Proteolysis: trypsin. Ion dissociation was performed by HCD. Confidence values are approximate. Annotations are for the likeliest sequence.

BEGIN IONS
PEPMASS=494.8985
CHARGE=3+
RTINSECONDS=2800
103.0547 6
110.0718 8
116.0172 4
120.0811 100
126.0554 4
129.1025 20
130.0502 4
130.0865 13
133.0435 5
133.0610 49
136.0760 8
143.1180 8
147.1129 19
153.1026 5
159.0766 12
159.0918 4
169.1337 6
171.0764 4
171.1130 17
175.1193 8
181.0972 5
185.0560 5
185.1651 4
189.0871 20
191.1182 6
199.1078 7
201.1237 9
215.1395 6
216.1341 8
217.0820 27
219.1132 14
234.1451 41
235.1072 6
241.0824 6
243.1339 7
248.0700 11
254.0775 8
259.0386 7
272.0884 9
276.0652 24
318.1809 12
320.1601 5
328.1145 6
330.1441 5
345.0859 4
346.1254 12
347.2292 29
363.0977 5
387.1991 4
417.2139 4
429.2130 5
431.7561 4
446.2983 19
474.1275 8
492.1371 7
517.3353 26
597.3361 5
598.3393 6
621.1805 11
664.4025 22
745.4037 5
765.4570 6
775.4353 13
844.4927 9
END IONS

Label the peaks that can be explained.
{"y1 +K": 147.1129, "y2 +S": 234.1451, "y3 +L": 347.2292, "y4 +V": 446.2983, "y5 +A": 517.3353, "y6 +F": 664.4025, "y7 +T": 765.4570, "y8^2 +P": 431.7561, "b2 +DC(+57.02)": 276.0652, "b3 +S": 363.0977, "b4 +E": 492.1371, "b5 +E": 621.1805, "y1-18": 129.1025, "y1-17": 130.0865, "y2-18": 216.1341, "y4-17^2": 215.1395, "y8-18": 844.4927, "b3-18": 345.0859, "b4-18": 474.1275, "a2": 248.0700, "int AV-28": 143.1180, "int AV": 171.1130, "int PT-18": 181.0972, "int SE-28": 189.0871, "int FA-28": 191.1182, "int PT": 199.1078, "int LS": 201.1237, "int SE": 217.0820, "int FA": 219.1132, "int FAV": 318.1809, "int TFA": 320.1601, "int SEE-18": 328.1145, "int SEE": 346.1254, "int PTFA": 417.2139, "F immonium": 120.0811, "C(cam) immonium": 133.0435}

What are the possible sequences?
DC(+57.02)SEEPTFAVLSK (prob. 0.99)

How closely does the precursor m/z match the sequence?
Calc. m/z 494.8975, error +1.9 ppm.